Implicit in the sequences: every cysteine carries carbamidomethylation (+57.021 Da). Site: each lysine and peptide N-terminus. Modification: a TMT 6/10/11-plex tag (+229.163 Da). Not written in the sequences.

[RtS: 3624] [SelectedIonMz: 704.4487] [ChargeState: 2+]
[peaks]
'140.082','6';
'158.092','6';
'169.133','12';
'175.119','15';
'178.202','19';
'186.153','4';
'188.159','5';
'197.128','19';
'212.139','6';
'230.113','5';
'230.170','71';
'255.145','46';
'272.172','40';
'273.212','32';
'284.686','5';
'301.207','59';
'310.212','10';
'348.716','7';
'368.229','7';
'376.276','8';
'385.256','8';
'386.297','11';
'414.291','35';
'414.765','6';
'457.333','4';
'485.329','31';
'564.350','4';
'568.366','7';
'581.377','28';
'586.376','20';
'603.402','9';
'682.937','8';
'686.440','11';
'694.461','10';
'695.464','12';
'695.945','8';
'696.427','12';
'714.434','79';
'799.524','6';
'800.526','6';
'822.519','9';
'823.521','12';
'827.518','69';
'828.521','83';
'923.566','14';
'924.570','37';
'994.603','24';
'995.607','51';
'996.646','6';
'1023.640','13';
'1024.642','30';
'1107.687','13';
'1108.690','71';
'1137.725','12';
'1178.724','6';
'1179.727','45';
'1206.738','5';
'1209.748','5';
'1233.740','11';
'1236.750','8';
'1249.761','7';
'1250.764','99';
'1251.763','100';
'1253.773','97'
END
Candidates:
1) ALATQLPVIPR, probability 99%
Modifications: only the fixed ones | Formula: C62[13C]4H115N16[15N]O16 | Precursor error: +1.2 ppm | From protein: Oxaloacetate tautomerase Fahd2a, mitochondrial (Fahd2a, Q3TC72) | Location: 83-93 | Protein's organism: Mus musculus | Measured neutral mass: 1406.883 Da | Order taken from the database: none
Peak annotations:
y1-NH3 158.092
PV-CO internal 169.133
y1 175.119
PV internal 197.128
TQ internal 230.113
intact tag 230.170
y2-NH3 255.145
y2 272.172
a1 273.212
b1 301.207
LPV internal 310.212
y3-NH3 368.229
y3 385.256
a2 386.297
b2 414.291
a3 457.333
b3 485.329
y5-NH3 564.350
b4-H2O 568.366
y5 581.377
b4 586.376
a5 686.440
y6 694.461
b5-H2O 696.427
b5 714.434
a6 799.524
y7 822.519
b6 827.518
y8 923.566
b7 924.570
y9 994.603
b8 1023.640
y10 1107.687

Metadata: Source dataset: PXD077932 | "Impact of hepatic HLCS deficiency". The sample material stems from Mus musculus. The sample: run type: fraction series; material: liver; genotype: Hlcs floxed; time: 24 h fasted; tmt mix: eGFP-injected control and iCre-injected Hlcs liver knockout; fraction: 10. The digest was prepared with trypsin. The fragmentation method was HCD, and the measurements were made on Orbitrap Fusion Lumos.